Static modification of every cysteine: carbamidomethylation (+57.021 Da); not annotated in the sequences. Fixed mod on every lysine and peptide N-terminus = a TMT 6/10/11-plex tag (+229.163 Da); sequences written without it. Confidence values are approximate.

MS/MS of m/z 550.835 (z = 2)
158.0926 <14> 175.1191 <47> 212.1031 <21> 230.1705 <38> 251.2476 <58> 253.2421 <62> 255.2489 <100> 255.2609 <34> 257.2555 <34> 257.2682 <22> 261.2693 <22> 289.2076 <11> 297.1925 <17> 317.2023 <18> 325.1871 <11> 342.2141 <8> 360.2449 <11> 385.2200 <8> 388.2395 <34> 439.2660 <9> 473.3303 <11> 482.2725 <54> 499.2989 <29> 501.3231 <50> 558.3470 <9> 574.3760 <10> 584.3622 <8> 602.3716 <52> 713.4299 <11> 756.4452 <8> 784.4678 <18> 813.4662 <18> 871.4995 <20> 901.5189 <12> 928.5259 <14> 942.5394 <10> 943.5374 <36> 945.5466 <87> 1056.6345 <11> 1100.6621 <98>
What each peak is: y1-NH3 = 158.09, y1 = 175.12, internal-PGG = 212.10, intact tag = 230.17, a1 = 289.21, b1 = 317.20, internal-PGGL = 325.19, a2 = 360.24, y4-NH3 = 385.22, b2 = 388.24, a3 = 473.33, y5-NH3 = 482.27, y5 = 499.30, b3 = 501.32, a4 = 574.38, b4-H2O = 584.36, b4 = 602.37, y7 = 713.43, b6 = 756.45, y8 = 784.47, b7 = 813.47, precursor = 1100.66
First choice: SALTPGGLR
How sure: 0.99
Other candidates: none found
PTMs: only the fixed ones
Molecular formula: C45[13C]4H86N13[15N]O14
Explained intensity: 51%
Backbone bonds with an ion: 7 of 8

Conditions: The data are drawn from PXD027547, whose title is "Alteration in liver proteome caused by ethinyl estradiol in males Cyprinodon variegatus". organism=Cyprinodon variegatus. Recorded for this sample: run type: fraction series; material: liver; sex: male; TMT mix: 5 ethinyl estradiol 100 ng/L pools and 5 solvent control (DMSO) pools; time: 7 days exposure. Protein digestion was performed with trypsin. Run on LTQ Orbitrap Elite.